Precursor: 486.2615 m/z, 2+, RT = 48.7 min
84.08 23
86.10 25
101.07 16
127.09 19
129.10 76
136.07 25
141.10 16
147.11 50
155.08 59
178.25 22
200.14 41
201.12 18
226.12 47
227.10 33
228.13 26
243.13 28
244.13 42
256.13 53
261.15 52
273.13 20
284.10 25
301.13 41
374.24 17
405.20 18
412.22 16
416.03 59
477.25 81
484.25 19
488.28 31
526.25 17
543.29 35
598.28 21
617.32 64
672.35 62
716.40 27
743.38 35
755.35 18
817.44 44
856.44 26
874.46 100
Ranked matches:
1. PGTVENLNK (99%)
Calculated monoisotopic mass: 970.5084 Da | Neutral mass: 970.508 Da | Termini: one end was not made by the enzyme | Residues the ladder does not order: none
Marked peaks: y8+ = 874.46, p-H2O++ = 477.25, y1-H2O+ = 129.10, y5+ = 617.32, b2+ = 155.08, b3+ = 256.13, y2+ = 261.15, y1+ = 147.11, y7+ = 817.44, y2-NH3+ = 244.13, y4+ = 488.28, y6+ = 716.40, y8-H2O+ = 856.44, a3+ = 228.13, immonium L/I = 86.10, immonium K-NH3 = 84.08, b6+ = 598.28, a2+ = 127.09, b5+ = 484.25, internal TV = 201.12, y3+ = 374.24

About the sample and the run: Sample conditions: organism: Saccharomyces cerevisiae. Enzymatic digestion was performed using trypsin. Frag. method: HCD.